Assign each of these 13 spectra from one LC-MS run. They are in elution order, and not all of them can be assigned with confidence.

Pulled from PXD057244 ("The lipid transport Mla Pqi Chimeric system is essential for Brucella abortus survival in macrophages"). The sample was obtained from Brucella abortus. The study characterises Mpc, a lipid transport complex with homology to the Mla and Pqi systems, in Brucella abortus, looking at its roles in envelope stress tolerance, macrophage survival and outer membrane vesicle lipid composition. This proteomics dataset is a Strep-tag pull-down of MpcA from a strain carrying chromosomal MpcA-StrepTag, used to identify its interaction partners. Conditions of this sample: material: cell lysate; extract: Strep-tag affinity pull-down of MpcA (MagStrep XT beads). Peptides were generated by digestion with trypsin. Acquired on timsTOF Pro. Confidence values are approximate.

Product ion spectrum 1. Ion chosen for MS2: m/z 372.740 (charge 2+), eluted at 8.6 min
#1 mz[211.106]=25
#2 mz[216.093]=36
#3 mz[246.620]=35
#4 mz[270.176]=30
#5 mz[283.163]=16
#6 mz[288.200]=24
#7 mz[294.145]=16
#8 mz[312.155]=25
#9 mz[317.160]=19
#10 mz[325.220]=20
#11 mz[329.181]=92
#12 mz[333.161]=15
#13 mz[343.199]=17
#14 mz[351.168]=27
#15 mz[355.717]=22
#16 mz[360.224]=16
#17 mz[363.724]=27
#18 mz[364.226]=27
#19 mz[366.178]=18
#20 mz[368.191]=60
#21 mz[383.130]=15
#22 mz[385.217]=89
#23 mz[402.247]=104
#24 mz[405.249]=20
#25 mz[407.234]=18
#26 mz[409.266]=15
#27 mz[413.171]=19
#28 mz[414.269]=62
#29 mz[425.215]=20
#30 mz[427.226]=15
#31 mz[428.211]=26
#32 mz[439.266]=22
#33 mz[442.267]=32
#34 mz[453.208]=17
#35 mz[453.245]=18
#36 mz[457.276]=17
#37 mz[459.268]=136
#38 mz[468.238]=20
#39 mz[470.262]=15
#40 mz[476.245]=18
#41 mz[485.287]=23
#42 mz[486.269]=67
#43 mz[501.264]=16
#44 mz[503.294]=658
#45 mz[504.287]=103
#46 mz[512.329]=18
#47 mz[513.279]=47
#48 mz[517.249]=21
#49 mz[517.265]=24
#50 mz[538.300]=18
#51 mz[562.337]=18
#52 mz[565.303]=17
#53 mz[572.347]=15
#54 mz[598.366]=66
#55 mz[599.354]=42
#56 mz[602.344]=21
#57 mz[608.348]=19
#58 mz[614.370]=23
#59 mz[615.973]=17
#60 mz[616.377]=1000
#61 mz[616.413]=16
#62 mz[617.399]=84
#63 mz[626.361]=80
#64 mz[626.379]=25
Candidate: none found

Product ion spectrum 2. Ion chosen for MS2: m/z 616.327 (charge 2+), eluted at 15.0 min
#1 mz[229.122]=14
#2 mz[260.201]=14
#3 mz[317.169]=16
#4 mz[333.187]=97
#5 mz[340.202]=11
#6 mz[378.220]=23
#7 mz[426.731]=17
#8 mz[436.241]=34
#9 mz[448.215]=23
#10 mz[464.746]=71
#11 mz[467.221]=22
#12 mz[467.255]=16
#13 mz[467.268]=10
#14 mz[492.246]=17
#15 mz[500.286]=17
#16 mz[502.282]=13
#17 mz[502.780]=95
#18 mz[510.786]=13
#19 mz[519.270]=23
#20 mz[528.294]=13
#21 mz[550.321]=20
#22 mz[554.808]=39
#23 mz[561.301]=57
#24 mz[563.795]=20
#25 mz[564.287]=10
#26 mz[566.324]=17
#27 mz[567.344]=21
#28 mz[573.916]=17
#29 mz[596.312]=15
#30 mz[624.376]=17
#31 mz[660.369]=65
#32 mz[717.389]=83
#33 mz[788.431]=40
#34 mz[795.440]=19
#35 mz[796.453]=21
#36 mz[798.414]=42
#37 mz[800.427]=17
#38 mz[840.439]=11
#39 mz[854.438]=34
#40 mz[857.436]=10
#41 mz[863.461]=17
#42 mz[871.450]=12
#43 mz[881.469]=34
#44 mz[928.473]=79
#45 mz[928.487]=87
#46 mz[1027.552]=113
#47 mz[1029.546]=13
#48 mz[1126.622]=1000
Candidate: no confident match

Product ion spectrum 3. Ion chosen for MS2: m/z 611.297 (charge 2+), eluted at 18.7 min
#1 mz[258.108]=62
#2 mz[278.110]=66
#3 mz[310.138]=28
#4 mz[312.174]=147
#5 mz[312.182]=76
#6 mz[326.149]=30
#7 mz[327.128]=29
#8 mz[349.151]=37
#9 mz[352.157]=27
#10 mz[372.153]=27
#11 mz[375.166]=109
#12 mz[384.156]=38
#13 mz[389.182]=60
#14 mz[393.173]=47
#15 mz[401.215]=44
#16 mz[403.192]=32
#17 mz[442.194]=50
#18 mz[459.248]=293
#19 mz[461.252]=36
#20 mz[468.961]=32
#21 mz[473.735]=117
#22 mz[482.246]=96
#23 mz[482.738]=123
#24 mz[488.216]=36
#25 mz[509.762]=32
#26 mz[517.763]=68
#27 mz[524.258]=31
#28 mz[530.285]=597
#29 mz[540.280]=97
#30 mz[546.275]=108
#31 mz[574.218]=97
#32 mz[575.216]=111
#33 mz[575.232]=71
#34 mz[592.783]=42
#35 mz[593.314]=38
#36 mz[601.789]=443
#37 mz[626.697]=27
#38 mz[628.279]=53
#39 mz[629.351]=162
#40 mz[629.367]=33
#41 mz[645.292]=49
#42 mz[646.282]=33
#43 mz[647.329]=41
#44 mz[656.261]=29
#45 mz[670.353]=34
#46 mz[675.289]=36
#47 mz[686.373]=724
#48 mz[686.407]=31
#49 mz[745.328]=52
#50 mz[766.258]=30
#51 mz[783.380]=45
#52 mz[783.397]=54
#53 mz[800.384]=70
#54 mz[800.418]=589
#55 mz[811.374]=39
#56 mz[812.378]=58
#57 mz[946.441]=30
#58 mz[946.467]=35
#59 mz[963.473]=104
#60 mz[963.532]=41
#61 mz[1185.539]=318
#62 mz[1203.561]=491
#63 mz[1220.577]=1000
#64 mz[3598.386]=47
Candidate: none found
A peptide near this m/z would explain some peaks: EGAYNGVAFHR [z=2] - b3 at 258.11 | y3 at 459.25 | y4 at 530.29 | y5 at 629.35 | y6 at 686.37 | y7 at 800.42

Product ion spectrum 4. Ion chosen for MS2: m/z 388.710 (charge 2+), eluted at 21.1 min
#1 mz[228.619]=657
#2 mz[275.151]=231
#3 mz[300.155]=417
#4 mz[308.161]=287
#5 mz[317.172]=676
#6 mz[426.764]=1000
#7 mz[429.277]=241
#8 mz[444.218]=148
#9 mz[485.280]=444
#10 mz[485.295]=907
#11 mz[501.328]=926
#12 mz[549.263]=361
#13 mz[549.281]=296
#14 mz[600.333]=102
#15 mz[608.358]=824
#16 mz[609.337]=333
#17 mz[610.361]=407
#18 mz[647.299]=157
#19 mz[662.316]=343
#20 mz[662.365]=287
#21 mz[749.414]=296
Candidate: unknown

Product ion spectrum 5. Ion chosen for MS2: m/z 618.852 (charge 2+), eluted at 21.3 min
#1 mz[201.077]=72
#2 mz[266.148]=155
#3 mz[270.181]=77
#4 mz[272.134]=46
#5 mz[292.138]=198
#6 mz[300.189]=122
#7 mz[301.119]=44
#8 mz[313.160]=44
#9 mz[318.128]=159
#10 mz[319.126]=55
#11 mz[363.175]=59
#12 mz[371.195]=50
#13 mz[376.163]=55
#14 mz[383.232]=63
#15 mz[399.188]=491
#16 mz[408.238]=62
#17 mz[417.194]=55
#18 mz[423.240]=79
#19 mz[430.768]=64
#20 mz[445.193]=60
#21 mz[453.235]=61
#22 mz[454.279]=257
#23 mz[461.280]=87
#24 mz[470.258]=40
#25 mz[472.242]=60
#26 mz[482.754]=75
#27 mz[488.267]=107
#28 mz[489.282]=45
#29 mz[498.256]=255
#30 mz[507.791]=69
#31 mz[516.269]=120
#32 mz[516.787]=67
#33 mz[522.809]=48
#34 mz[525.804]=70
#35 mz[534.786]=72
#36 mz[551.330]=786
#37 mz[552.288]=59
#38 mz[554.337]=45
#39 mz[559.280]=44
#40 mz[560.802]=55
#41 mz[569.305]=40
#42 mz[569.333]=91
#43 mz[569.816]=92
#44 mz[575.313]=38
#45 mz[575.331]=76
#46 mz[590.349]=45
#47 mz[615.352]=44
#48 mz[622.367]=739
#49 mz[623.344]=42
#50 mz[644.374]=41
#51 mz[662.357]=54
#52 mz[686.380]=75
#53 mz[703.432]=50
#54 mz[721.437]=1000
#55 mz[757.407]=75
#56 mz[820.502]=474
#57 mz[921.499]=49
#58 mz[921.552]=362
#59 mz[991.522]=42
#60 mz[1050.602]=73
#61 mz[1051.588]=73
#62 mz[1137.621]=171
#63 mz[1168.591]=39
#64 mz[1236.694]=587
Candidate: unidentified

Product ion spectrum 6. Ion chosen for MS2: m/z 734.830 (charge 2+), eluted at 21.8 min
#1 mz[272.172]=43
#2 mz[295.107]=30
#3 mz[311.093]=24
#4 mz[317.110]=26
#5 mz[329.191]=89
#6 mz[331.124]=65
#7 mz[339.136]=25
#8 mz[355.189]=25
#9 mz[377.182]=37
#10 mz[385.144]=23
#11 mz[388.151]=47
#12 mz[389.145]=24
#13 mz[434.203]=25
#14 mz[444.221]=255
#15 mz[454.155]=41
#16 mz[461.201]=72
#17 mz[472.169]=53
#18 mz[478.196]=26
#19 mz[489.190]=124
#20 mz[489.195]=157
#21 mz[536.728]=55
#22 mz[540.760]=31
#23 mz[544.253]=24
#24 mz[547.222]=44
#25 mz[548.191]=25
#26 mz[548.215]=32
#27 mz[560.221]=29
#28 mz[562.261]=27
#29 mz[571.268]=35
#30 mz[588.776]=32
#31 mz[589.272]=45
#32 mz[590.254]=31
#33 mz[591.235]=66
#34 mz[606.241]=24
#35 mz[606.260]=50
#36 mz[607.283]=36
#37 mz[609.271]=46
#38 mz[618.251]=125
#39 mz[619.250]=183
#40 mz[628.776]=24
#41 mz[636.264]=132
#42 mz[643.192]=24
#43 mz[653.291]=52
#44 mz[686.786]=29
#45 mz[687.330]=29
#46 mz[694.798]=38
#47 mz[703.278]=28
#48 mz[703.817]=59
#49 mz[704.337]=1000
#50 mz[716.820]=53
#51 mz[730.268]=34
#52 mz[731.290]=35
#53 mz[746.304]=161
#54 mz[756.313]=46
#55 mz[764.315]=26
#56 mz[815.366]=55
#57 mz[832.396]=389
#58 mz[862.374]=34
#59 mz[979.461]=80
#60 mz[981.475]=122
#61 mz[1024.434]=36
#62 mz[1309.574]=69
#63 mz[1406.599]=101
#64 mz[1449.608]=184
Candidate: unknown

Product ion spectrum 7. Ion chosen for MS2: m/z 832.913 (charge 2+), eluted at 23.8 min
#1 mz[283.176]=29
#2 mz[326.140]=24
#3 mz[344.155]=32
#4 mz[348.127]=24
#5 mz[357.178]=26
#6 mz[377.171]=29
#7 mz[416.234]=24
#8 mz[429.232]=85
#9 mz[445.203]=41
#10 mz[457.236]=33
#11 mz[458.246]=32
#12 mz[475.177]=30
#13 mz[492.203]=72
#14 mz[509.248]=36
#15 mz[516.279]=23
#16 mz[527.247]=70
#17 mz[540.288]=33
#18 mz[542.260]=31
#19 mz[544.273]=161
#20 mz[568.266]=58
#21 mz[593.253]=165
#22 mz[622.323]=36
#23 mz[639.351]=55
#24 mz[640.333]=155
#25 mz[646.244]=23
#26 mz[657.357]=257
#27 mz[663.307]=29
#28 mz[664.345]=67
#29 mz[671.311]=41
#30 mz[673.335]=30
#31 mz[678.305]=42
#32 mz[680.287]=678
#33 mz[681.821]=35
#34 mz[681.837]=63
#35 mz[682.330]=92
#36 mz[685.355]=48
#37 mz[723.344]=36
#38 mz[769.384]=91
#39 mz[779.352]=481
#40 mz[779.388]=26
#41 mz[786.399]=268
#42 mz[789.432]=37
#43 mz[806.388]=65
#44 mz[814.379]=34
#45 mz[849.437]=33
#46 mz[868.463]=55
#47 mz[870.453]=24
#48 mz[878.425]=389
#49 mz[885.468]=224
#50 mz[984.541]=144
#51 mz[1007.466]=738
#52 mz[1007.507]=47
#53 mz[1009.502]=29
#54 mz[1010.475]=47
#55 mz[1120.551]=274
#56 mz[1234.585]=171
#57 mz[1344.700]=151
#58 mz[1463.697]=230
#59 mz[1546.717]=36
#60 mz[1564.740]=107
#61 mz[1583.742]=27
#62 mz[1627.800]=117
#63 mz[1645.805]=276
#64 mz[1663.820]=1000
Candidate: unidentified
A peptide near this m/z would explain some peaks: VTTQNIEVVSTDSDR [z=2] - y4 at 492.20 | b5 at 544.27 | y5 at 593.25 | b6 at 657.36 | y6 at 680.29 | y7 at 779.35 | b7 at 786.40 | y8 at 878.43 | b8 at 885.47 | b9 at 984.54 | y9 at 1007.47 | y10 at 1120.55 | y11 at 1234.59 | y13 at 1463.70 | y14 at 1564.74

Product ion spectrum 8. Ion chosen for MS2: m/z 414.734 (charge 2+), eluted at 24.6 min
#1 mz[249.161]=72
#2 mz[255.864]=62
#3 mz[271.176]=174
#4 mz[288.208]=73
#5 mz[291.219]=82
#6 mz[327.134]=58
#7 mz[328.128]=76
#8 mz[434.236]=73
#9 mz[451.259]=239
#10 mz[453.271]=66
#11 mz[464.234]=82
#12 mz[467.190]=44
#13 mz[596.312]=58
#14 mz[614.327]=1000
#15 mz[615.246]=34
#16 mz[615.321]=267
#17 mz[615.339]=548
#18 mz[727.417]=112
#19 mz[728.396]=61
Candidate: TLPTSGPR, probability 0.65
Explained peaks: y6 at 614.33 | y7 at 727.42 | y6-18 at 596.31

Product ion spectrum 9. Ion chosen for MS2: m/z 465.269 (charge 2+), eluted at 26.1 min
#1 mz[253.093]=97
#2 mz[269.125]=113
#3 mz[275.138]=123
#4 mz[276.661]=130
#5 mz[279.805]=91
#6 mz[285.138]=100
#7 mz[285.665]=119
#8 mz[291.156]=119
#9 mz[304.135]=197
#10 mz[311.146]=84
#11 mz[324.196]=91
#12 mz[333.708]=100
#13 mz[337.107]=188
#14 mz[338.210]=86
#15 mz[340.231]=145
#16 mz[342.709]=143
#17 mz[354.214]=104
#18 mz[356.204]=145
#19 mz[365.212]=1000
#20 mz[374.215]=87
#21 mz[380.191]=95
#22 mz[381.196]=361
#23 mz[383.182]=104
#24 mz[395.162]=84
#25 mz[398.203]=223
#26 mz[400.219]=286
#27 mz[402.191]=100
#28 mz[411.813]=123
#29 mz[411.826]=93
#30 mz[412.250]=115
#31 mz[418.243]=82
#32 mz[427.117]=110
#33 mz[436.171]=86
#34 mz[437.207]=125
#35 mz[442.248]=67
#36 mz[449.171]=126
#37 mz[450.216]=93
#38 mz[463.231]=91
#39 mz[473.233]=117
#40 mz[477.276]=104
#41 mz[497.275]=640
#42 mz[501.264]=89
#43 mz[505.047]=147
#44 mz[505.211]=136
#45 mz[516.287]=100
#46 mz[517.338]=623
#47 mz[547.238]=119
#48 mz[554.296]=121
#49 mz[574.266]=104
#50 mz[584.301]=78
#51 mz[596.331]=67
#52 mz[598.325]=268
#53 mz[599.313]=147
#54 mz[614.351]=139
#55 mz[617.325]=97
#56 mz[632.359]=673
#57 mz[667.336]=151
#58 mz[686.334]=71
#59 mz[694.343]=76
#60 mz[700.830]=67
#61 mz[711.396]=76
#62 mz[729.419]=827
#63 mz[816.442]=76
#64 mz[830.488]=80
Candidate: unknown

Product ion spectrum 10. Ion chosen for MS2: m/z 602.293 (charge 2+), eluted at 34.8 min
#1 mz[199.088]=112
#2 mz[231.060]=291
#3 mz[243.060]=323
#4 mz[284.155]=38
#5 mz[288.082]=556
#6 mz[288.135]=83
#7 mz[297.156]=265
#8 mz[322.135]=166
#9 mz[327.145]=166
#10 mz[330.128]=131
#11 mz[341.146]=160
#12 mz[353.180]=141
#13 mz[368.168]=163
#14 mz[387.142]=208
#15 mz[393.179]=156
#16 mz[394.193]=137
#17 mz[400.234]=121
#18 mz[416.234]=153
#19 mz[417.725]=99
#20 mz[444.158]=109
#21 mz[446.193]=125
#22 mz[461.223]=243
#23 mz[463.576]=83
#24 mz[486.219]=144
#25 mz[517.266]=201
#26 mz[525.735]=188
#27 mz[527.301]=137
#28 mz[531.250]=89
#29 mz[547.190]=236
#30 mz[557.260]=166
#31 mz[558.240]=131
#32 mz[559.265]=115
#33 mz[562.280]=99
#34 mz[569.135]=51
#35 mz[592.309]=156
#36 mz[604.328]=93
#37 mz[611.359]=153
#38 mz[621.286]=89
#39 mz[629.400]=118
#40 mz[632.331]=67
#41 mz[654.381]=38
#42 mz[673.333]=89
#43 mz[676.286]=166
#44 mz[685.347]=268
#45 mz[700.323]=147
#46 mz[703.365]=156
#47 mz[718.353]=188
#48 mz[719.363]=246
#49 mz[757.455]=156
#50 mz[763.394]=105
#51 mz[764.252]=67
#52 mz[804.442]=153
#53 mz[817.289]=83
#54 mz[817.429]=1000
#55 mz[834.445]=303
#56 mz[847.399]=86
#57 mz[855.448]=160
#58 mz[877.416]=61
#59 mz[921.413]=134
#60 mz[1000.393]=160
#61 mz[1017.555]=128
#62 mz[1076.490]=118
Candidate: unassigned

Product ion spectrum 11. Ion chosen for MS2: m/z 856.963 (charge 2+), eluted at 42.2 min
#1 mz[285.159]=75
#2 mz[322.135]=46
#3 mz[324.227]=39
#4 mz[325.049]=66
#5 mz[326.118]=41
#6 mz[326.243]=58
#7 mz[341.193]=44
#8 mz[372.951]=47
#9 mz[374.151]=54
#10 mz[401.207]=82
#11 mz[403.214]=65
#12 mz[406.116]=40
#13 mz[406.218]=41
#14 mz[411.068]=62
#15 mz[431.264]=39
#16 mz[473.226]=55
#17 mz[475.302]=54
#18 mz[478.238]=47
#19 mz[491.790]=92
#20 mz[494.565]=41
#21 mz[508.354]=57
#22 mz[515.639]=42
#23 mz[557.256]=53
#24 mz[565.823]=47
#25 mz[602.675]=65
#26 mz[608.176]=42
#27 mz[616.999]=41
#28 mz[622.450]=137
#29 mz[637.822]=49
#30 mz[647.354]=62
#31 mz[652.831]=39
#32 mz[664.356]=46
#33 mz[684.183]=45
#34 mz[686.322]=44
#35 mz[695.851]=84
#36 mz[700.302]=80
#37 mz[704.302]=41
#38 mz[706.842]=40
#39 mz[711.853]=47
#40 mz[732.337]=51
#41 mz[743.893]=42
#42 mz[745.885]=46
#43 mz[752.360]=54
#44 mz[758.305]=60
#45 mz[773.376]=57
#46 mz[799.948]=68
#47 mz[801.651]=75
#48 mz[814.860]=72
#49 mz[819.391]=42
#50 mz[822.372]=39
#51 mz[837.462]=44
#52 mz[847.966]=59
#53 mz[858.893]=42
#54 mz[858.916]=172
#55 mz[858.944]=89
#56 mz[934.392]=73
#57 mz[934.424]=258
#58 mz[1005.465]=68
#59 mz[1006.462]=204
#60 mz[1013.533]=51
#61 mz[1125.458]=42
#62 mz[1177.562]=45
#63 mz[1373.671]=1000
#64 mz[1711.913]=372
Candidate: none found

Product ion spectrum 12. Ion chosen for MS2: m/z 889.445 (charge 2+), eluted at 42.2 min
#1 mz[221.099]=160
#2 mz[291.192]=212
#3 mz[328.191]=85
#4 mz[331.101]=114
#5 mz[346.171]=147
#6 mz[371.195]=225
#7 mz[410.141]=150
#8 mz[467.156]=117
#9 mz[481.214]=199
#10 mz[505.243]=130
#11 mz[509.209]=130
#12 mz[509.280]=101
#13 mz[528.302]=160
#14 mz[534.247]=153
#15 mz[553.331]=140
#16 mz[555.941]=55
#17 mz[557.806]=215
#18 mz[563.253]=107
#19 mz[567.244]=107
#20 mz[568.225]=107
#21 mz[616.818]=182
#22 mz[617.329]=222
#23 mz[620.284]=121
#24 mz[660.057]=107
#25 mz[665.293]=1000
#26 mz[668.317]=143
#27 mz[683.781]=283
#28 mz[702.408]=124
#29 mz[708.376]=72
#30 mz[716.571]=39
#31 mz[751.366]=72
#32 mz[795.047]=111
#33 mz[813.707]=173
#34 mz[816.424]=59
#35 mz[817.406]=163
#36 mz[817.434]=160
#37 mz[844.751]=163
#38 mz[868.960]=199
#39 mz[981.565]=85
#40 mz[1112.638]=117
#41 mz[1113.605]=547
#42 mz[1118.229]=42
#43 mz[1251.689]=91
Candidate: not identified

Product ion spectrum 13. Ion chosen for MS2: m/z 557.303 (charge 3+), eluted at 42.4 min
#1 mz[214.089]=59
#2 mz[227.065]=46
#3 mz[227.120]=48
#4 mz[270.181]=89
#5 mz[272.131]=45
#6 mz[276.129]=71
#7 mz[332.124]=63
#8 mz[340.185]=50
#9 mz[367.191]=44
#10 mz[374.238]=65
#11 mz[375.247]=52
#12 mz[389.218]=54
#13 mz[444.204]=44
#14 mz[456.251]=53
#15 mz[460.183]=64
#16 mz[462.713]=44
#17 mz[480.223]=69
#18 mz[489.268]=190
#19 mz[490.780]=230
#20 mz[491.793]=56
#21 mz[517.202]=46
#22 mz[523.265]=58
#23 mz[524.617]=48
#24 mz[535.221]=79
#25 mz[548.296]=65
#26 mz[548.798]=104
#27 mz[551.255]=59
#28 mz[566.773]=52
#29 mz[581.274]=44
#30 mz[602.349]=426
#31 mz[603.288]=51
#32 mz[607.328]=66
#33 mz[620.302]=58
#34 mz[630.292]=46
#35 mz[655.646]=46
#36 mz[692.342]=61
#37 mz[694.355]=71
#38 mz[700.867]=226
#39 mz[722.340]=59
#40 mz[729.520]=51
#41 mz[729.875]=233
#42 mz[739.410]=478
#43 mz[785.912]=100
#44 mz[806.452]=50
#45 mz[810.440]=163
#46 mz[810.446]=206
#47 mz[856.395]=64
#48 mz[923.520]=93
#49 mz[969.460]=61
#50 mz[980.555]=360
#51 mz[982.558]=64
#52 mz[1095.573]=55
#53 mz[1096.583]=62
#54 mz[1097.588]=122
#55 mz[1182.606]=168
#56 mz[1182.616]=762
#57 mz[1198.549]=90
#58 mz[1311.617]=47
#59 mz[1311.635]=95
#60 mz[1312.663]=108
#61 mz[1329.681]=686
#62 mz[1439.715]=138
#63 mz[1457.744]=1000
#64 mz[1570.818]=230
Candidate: unknown